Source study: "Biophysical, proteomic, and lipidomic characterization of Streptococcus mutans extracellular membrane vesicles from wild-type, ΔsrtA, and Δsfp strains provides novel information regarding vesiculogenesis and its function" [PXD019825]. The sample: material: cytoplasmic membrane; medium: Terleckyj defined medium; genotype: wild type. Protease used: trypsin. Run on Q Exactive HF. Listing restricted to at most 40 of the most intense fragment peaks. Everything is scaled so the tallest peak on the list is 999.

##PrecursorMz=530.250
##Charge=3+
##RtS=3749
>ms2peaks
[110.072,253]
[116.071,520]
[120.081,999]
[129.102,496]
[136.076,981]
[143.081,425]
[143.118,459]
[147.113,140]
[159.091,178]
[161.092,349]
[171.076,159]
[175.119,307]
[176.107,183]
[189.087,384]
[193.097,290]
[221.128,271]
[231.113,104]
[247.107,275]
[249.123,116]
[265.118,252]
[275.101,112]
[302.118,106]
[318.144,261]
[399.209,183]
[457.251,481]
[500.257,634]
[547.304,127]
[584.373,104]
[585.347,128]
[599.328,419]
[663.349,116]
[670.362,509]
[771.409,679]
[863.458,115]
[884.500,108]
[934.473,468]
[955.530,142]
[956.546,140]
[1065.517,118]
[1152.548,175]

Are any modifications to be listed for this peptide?
None to report.

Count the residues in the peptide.
The peptide is 14 residues long.

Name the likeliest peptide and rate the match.
STFTSMYTAVTSHR
Certainty: 0.99

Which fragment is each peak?
y1 (175.119), y3 (399.209), y4 (500.257), y5 (599.328), y6 (670.362), y7 (771.409), y8 (934.473), y9 (1065.517), y10 (1152.548), b2 (189.087), b2-H2O (171.076), b3-H2O (318.144), a2 (161.092), internal TF-CO (221.128), internal TF-H2O (231.113), internal YT-H2O (247.107), internal TF (249.123), internal YT (265.118), immonium H (110.072), immonium F (120.081), immonium Y (136.076)
Likely also present: EYGIDTLTMHADAIKPGQR/4 at m/z 529.77, with y4 (457.251), y5 (585.347), y8 (884.500), y9 (955.530)